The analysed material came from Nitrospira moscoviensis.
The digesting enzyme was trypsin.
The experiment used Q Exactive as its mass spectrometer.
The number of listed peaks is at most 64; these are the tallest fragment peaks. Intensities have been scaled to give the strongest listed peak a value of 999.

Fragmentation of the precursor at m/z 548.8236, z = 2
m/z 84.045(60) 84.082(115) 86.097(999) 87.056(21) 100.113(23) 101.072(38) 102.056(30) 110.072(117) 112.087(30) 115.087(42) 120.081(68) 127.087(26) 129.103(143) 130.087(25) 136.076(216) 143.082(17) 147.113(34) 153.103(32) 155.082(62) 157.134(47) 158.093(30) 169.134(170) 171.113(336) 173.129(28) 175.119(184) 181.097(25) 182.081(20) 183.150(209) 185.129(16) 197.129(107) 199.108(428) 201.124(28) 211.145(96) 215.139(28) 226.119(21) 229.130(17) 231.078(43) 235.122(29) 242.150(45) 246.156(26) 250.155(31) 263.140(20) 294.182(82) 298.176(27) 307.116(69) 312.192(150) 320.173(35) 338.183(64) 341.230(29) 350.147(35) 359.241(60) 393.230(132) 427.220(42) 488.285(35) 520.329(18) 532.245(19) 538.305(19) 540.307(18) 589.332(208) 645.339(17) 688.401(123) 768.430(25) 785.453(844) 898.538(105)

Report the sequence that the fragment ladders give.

The precursor at m/z 548.8236, charge 2+, has a neutral mass of 1095.633 Da.

The y series goes from the C-terminus, and its starting value is water plus a proton (19.018):
y1 175.119: +156.101 = R
y2 246.156: +71.037 = A
y3 359.241: +113.085 = L/I
y4 488.285: +129.044 = E
y5 589.332: +101.047 = T
y6 688.401: +99.069 = V
y7 785.453: +97.052 = P
y8 898.538: +113.085 = L/I
From the end of the y ladder to the whole peptide (MH+): 198.10 = perhaps P + T (order unknown)

From a start of one proton (1.007), the b ions read from the N-terminal end:
b2 199.108: +198.101 = perhaps P + T (order unknown)
b3 312.192: +113.084 = L/I

That gives <198.101>LPVTELAR; these steps do not settle the rest. Read L as L or I.

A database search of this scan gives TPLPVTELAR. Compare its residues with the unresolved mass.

TP accounts for the 198.101 gap (calc. 198.100).
Total: 1095.629 Da calculated, 1095.633 Da from the precursor.

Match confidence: almost certain, 99%
Peak identities:
86.097: immonium L/I
785.453: y7
199.108: b2
171.113: a2
183.150: int PL-28
589.332: y5
175.119: y1
169.134: int PV-28
312.192: b3
393.230: y7^2
688.401: y6
197.129: int PV
898.538: y8
211.145: int PL
294.182: b3-18
359.241: y3
84.045: immonium E-18
157.134: int LA-28
427.220: int PVTE
488.285: y4
158.093: y1-17
102.056: immonium E
112.087: immonium R-17
341.230: y3-18
173.129: int VT-28
201.124: int VT
298.176: int PVT
246.156: y2
768.430: y7-17
181.097: b2-18
540.307: parent-17^2
229.130: y2-17
185.129: int LA